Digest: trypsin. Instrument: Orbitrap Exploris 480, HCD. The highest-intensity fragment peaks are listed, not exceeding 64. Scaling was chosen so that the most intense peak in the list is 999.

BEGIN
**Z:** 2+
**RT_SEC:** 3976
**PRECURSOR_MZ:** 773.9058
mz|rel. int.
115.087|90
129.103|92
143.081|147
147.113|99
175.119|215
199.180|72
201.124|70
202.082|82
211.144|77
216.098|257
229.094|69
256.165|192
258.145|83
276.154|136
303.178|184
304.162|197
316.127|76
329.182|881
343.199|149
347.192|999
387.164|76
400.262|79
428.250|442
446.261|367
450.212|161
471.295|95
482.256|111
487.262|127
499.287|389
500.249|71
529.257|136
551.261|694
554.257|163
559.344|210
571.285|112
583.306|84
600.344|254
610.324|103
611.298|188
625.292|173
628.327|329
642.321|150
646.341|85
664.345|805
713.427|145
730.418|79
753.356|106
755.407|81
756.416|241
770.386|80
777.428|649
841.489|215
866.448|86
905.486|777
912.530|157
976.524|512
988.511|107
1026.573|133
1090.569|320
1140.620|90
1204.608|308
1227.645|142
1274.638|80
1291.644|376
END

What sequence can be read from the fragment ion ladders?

In neutral form, the 2+ precursor at m/z 773.9058 has a mass of 1545.797 Da.

Reading the y ions from the C-terminus, with water plus a proton (19.018) as the start:
y1 175.119: +156.101 = R
y 303.178: +128.059 = a mass that would fit Q, or A + G
y 450.212: +147.034 = M(+15.99)
y 551.261: +101.049 = T
y 664.345: +113.084 = L/I
y 777.428: +113.083 = L/I
y 905.486: +128.058 = Q
y 976.524: +71.038 = A
y 1090.569: +114.045 = N
y 1204.608: +114.039 = N
y 1291.644: +87.036 = S
Going from the last y ion to the whole peptide (MH+): 255.16 = a mass that would fit R + V

The b series is read from the N-terminus and starts from a proton (1.007):
b2 143.081: +142.074 = maybe A + A
b3 256.165: +113.084 = L/I
b4 343.199: +87.034 = S
b6 571.285: +228.086 = a mass that would fit M + P, or N + N
b7 642.321: +71.036 = A
b8 770.386: +128.065 = Q

Combined: <142.074>LSNNAQLLTM[Oxidation]<128.059>R. These steps give only the mass of each gap. L stands for leucine or isoleucine, which have the same mass.

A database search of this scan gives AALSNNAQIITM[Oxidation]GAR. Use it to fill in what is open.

142.074 Da is AA, whose residues add up to 142.074.
128.059 Da is GA, whose residues add up to 128.059.
Its calculated mass is 1545.793 Da, and the precursor gives 1545.797.

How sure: very high, 99%
What each peak is: 175.119 = y1 | 303.178 = y3 | 450.212 = y4 | 551.261 = y5 | 664.345 = y6 | 777.428 = y7 | 905.486 = y8 | 976.524 = y9 | 1090.569 = y10 | 1204.608 = y11 | 1291.644 = y12 | 143.081 = b2 | 256.165 = b3 | 343.199 = b4 | 571.285 = b6 | 642.321 = b7 | 770.386 = b8 | 487.262 = y5-CH4SO | 600.344 = y6-CH4SO | 713.427 = y7-CH4SO | 841.489 = y8-CH4SO | 912.530 = y9-CH4SO | 1026.573 = y10-CH4SO | 1227.645 = y12-CH4SO | 554.257 = b6-NH3 | 625.292 = b7-NH3 | 753.356 = b8-NH3 | 115.087 = a2 | 201.124 = int(LS) | 202.082 = int(SN) | 229.094 = int(NN) | 316.127 = int(SNN) | 387.164 = int(SNNA)